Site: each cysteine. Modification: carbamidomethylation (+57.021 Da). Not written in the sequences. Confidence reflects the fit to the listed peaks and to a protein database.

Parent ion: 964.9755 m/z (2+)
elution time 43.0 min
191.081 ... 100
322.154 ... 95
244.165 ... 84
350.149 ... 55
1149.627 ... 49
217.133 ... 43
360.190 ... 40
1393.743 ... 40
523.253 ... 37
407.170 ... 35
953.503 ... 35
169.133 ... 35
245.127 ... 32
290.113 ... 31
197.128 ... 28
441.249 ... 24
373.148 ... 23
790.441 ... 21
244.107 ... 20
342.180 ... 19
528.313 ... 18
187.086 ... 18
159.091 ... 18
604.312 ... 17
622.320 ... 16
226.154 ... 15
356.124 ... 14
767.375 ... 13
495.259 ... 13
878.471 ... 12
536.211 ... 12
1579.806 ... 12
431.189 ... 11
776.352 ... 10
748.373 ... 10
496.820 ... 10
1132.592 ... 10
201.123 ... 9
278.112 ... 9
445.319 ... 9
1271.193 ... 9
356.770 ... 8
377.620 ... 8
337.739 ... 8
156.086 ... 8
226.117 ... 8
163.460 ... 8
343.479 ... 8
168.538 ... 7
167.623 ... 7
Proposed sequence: YWGEPFPVYYVNGLPK, firm, 99%
Elemental formula: C97H129N19O23
Share of listed intensity explained: 73%
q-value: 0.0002
Protein's organism: Flavobacterium johnsoniae
Precursor neutral mass: 1927.936 Da
Residues the ladder does not order: Y1-W2, P5-F6, P7-V8, Y10-V11, N12-L14, P15-K16
Fragment annotation: 244.165: y2, 528.313: y5, 790.441: y7, 953.503: y8, 1149.627: y10, 1393.743: y12, 1579.806: y14, 350.149: b2, 407.170: b3, 536.211: b4, 226.154: y2-H2O, 1132.592: y10-NH3, 322.154: a2, 169.133: PV-CO internal, 197.128: PV internal, 217.133: PF-CO internal, 244.107: WG internal, 245.127: PF internal, 342.180: PFP internal, 360.190: PVY internal, 373.148: WGE internal, 431.189: GEPF internal, 441.249: PFPV internal, 523.253: PVYY internal, 604.312: PFPVY internal, 622.320: PVYYV internal, 767.375: PFPVYY internal, 159.091: W immonium

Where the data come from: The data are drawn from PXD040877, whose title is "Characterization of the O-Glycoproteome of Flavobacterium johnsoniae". Material from Flavobacterium johnsoniae UW101 was analysed. The enzyme used for digestion was trypsin. The instrument was Orbitrap Fusion Lumos.